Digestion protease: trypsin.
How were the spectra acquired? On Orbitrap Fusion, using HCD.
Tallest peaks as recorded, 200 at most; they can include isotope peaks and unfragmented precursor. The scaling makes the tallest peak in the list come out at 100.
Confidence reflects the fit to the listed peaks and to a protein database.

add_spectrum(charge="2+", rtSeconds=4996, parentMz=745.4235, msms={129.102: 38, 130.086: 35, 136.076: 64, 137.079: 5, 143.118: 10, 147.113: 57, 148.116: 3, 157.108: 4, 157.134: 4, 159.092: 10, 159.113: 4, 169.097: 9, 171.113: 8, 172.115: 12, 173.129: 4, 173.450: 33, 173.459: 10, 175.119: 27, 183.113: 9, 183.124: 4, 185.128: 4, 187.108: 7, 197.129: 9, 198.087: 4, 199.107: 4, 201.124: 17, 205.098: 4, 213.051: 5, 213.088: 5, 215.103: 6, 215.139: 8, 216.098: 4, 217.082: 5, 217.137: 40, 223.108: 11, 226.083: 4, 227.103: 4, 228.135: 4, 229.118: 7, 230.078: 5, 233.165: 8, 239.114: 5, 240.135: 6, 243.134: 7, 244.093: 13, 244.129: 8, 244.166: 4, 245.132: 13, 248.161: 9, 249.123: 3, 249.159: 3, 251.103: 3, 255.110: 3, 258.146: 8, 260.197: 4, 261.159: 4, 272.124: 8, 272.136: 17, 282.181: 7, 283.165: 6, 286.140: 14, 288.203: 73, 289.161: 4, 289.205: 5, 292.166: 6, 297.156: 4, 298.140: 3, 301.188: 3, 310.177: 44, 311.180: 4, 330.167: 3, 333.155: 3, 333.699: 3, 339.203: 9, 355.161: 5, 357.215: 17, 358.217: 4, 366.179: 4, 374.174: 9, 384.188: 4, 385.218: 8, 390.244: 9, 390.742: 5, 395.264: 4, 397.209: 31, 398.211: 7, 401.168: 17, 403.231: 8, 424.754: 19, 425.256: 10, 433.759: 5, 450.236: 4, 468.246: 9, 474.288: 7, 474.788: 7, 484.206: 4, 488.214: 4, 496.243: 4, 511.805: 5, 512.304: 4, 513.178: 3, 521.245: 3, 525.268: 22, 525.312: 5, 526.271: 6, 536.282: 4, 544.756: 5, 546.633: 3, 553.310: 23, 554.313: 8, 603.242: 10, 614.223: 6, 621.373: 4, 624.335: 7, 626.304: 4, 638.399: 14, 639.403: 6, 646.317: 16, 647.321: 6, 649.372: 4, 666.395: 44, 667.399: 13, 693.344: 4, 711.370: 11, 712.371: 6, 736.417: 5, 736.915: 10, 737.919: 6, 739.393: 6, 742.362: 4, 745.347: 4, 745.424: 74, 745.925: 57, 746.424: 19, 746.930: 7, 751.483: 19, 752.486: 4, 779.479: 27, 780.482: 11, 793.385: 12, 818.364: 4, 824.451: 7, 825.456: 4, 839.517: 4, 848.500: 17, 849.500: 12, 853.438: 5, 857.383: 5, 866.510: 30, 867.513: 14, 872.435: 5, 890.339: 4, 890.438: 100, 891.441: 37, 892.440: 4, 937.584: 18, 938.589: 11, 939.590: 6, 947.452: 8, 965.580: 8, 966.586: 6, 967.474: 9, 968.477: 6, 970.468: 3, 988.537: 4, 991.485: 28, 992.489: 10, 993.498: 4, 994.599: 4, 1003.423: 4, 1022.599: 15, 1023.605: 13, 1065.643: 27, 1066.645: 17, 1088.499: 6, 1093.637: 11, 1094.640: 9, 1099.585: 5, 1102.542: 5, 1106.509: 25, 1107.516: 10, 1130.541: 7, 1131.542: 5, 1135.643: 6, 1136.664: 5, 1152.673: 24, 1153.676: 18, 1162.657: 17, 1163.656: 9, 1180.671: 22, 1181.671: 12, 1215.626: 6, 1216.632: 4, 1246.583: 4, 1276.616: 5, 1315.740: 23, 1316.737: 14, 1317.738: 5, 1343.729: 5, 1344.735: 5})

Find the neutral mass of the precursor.
The value is 1488.832 Da, the product of (m/z − 1.00728) and 2.

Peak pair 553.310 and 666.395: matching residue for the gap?
The interval measures 113.085 and matches leucine or isoleucine (L/I), residue mass 113.084.

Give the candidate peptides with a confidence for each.
RDLPAILSVGASYK [very strong, 99%]

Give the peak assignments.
[(129.102, "y1-H2O"), (130.086, "y1-NH3"), (136.076, "imm(Y)"), (137.079, "imm(Y) 13C"), (147.113, "y1"), (148.116, "y1 13C"), (198.087, "GAS-H2O internal"), (216.098, "GAS internal"), (228.135, "VGA internal"), (244.129, "SVG internal"), (255.110, "b2-NH3"), (272.136, "b2"), (282.181, "LPA internal"), (292.166, "y2-H2O"), (310.177, "y2"), (311.180, "y2 13C"), (357.215, "LSVG internal"), (358.217, "LSVG internal 13C"), (385.218, "b3"), (390.244, "b7²⁺"), (390.742, "b7²⁺ 13C"), (395.264, "LPAI internal"), (397.209, "y3"), (398.211, "y3 13C"), (424.754, "b8-H2O²⁺"), (425.256, "b8-H2O²⁺ 13C"), (433.759, "b8²⁺"), (450.236, "y4-H2O"), (468.246, "y4"), (474.288, "b9-H2O²⁺"), (474.788, "b9-H2O²⁺ 13C"), (511.805, "b10²⁺"), (512.304, "b10²⁺ 13C"), (525.268, "y5"), (525.312, "a5"), (526.271, "y5 13C"), (536.282, "b5-NH3"), (553.310, "b5"), (554.313, "b5 13C"), (624.335, "y6"), (638.399, "a6"), (639.403, "a6 13C"), (649.372, "b6-NH3"), (666.395, "b6"), (667.399, "b6 13C"), (711.370, "y7"), (712.371, "y7 13C"), (736.417, "p-H2O²⁺"), (736.915, "p-NH3²⁺"), (745.424, "p²⁺"), (745.925, "p²⁺ 13C"), (746.424, "p²⁺ 13C2"), (746.930, "p²⁺ 13C3"), (751.483, "a7"), (752.486, "a7 13C"), (779.479, "b7"), (780.482, "b7 13C"), (824.451, "y8"), (825.456, "y8 13C"), (848.500, "b8-H2O"), (849.500, "b8-H2O 13C"), (866.510, "b8"), (867.513, "b8 13C"), (937.584, "a9"), (938.589, "a9 13C"), (939.590, "a9 13C2"), (965.580, "b9"), (966.586, "b9 13C"), (994.599, "a10"), (1022.599, "b10"), (1023.605, "b10 13C"), (1065.643, "a11"), (1066.645, "a11 13C"), (1093.637, "b11"), (1094.640, "b11 13C"), (1152.673, "a12"), (1153.676, "a12 13C"), (1162.657, "b12-H2O"), (1163.656, "b12-H2O 13C"), (1180.671, "b12"), (1181.671, "b12 13C"), (1315.740, "a13"), (1316.737, "a13 13C"), (1317.738, "a13 13C2"), (1343.729, "b13"), (1344.735, "b13 13C")]

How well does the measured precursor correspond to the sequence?
Calculated m/z: 745.4223; error: +1.6 ppm.

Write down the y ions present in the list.
y1, y2, y3, y4, y5, y6, y7 and y8.